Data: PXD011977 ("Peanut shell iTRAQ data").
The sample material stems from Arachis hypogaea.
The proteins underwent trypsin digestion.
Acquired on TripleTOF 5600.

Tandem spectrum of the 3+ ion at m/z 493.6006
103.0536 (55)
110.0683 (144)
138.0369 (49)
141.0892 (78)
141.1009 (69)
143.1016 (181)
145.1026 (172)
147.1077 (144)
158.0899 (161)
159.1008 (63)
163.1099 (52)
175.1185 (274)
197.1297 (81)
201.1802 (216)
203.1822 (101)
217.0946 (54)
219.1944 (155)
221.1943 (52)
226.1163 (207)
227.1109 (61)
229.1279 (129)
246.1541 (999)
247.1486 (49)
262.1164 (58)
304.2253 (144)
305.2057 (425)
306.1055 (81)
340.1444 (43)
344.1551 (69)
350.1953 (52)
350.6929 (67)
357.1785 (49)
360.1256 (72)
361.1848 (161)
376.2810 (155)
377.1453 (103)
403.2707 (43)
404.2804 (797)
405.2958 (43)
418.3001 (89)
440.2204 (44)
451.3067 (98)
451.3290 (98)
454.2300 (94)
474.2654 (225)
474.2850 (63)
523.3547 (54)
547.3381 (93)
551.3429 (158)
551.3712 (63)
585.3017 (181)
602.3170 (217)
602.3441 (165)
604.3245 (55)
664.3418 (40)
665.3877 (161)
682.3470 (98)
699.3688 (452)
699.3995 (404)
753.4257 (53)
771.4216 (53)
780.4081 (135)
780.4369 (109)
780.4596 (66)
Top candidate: [iTRAQ8plex]-VFNDPQLDAR (99%)
Molecular formula: C58[13C]7H103N18[15N]O20; Precursor error: -2.2 ppm; Explained intensity: 54%; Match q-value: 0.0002; Precursor neutral mass: 1477.780 Da
Ion assignments:
  158.09 y1-NH3
  175.12 y1
  226.12 internal-PQ
  229.13 y2-NH3
  246.15 y2
  262.12 internal-FN
  344.16 y3-NH3
  350.20 y6^2
  361.18 y3
  376.28 a1
  377.15 internal-FND
  404.28 b1
  454.23 internal-DPQL
  474.27 y4
  523.35 a2
  551.34 b2
  585.30 y5-NH3
  602.32 y5
  665.39 b3
  682.35 y6-NH3
  699.37 y6
  780.41 b4